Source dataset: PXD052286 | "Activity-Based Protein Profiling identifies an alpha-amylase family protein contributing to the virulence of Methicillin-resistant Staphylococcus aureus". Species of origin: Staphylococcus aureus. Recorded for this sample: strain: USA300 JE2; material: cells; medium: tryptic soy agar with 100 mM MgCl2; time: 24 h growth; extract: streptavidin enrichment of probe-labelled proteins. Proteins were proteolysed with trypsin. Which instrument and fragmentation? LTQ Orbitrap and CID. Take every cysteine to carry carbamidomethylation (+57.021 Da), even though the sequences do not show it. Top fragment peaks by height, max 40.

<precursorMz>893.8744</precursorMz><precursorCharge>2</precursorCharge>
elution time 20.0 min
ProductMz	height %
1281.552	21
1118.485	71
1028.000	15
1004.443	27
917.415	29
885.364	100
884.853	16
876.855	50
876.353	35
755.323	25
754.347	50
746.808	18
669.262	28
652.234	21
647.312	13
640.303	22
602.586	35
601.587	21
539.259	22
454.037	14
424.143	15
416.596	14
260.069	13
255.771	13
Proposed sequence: NYNNYNSYNTNSYR
How sure: 99%
Formula: C76H103N23O28
Monoisotopic mass: 1785.7343 Da
Share of listed intensity explained: 63%
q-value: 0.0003
Species: Staphylococcus aureus
Observed mass: 1785.734 Da
Termini: one end was not made by the enzyme
Stretches of unproven order: N1-Y2, N11-R14
Matched peaks:
- y4, 539.26
- y5, 640.30
- b5-NH3, 652.23
- b5, 669.26
- y12-NH3(2+), 746.81
- y6, 754.35
- y12(2+), 755.32
- prec-NH3(2+), 885.36
- y7, 917.42
- y8, 1004.44
- y9, 1118.49
- y10, 1281.55